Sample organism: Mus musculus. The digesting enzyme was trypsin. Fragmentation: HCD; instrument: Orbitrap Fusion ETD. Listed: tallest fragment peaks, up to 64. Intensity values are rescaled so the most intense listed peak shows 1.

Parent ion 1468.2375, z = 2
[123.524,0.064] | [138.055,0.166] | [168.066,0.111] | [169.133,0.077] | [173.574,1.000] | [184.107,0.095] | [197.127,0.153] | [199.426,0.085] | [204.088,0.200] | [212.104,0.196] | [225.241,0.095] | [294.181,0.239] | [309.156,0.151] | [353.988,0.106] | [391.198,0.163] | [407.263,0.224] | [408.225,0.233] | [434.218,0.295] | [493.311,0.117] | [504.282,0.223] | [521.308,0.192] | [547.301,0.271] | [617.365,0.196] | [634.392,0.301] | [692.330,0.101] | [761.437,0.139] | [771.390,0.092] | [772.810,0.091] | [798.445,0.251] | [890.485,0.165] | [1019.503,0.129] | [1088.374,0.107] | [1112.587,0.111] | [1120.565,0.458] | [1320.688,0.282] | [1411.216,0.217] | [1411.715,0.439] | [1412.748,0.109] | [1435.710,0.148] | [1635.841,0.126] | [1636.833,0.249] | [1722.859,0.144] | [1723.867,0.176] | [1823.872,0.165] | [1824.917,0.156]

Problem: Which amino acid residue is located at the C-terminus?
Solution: R = arginine.

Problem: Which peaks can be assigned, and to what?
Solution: 169.133 is PV-CO internal | 184.107 is a(2) | 197.127 is PV internal | 212.104 is b(2) | 294.181 is PPV internal | 309.156 is b(3) | 391.198 is b(4)-NH3 | 407.263 is PPVI internal | 408.225 is b(4) | 434.218 is y(4) | 493.311 is a(5) | 504.282 is b(5)-NH3 | 521.308 is b(5) | 547.301 is y(5) | 617.365 is b(6)-NH3 | 634.392 is b(6) | 761.437 is y(7) | 890.485 is y(8) | 1120.565 is y(10) | 1320.688 is y(12) | 1411.216 is y(26)^2 | 1411.715 is y(26)^2 13C | 1435.710 is y(13) | 1635.841 is y(15) | 1722.859 is y(16) | 1723.867 is y(16) 13C

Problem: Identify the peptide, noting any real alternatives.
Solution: NPPVILYDEATSSLDSITEETILGAMR, firm

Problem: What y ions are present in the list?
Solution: y4, y5, y7, y8, y10, y12, y13, y15, y16 and y26.